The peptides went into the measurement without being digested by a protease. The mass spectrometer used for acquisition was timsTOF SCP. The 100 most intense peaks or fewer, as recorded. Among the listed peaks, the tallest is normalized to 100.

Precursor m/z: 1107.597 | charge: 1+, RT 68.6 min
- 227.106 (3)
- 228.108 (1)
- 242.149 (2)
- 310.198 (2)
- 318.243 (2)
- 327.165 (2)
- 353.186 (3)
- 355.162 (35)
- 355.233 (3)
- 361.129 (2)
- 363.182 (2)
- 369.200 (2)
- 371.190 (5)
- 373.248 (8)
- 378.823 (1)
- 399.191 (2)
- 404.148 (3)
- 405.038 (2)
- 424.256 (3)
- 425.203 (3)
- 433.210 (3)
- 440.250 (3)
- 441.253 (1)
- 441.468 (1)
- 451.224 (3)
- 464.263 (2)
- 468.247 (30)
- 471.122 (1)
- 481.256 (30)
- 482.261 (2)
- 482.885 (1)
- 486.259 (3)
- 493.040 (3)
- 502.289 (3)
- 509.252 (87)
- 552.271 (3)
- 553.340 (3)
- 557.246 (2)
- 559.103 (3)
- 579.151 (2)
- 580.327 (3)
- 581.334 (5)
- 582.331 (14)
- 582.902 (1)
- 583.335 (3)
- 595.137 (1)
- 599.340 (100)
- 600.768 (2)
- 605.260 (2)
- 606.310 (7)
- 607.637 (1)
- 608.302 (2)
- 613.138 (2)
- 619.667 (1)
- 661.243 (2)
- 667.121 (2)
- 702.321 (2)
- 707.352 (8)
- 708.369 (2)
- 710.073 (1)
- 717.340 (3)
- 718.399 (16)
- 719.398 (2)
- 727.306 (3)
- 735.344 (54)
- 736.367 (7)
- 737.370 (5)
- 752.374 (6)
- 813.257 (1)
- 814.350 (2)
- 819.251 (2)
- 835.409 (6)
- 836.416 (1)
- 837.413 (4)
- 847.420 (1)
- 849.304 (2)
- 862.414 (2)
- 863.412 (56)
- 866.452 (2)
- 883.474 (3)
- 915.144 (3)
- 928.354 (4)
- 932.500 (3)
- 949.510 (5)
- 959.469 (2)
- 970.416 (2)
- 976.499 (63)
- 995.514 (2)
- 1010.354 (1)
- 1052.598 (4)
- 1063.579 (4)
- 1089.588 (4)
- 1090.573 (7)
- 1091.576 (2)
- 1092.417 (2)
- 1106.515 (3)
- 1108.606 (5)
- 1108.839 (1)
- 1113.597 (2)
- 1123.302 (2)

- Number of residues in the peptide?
  Length: 9 residues.

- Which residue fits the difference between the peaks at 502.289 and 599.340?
  A residue mass of 97.053, that of proline (P), matches the observed gap of 97.051.

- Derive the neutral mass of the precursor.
  1106.590 Da, found by subtracting 1.00728 from the m/z and multiplying the difference by 1.

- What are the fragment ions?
  373.248 [y3 +QLI]; 502.289 [y4 +E]; 599.340 [y5 +P]; 883.474 [y7 +FH]; 509.252 [b4]; 606.310 [b5 +P]; 735.344 [b6 +E]; 863.412 [b7 +Q]; 976.499 [b8 +L]; 355.233 [y3-H2O]; 581.334 [y5-H2O]; 718.399 [y6-H2O]; 866.452 [y7-NH3]; 717.340 [b6-H2O]; 959.469 [b8-NH3]; 481.256 [a4]; 707.352 [a6]; 835.409 [a7]; 1089.588 [precursor-H2O]; 1090.573 [precursor-NH3]; 227.106 [internal PE]; 242.149 [internal QL]; 353.186 [internal EQL-H2O]; 355.162 [internal PEQ]; 371.190 [internal EQL]; 468.247 [internal PEQL]; 482.261 [a4 M+1]; 719.398 [y6-H2O M+1]; 836.416 [a7 M+1]; 1091.576 [precursor-NH3 M+1]

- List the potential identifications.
  (pyro)-QLFHPEQLI, probability 0.85 or (pyro)-QIFHPEQLI, probability 0.10
These differ only by I and L, which have the same mass.

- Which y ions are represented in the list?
  y3, y4, y5 and y7.

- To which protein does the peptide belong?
  Tubulin alpha-1A chain (TUBA1A, Q71U36), residues 85 to 93; it is shared, with other genes numbering 7.